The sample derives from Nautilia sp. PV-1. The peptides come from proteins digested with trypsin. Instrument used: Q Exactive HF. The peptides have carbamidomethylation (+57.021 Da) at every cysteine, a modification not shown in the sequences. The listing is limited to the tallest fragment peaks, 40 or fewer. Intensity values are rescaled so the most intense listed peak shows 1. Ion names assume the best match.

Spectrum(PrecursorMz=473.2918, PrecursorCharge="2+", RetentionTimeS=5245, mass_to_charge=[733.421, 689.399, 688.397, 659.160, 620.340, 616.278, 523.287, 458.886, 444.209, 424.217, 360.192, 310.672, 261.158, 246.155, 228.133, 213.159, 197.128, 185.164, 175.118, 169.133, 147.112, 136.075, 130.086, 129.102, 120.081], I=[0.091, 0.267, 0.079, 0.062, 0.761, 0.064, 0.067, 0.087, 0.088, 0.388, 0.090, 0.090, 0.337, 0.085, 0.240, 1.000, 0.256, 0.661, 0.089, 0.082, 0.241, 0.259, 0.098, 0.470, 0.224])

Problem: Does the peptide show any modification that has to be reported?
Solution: No modification to report.

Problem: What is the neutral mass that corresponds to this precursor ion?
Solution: Mass (neutral) 944.569 Da, computed as (m/z − 1.00728) × 2.

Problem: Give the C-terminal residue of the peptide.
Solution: Lysine, i.e. K.

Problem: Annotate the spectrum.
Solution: 147.112 [y1 +K] | 261.158 [y2 +N] | 424.217 [y3 +Y] | 523.287 [y4 +V] | 620.340 [y5 +P] | 310.672 [y5^2] | 733.421 [y6 +I] | 213.159 [b2 +VL] | 129.102 [y1-H2O] | 130.086 [y1-NH3] | 185.164 [a2] | 169.133 [int. PV-CO] | 197.128 [int. PV] | 360.192 [int. PVY] | 136.075 [imm(Y)]

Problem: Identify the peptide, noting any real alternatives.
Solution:
  VLIPVYNK 99%

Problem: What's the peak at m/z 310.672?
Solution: The ion at m/z 310.672 is y5^2, corresponding to the last 5 residues (PVYNK), charge 2+.

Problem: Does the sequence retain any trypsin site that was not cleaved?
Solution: None were missed.

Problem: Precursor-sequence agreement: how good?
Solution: Theory gives m/z 473.2920; the error is then -0.5 ppm.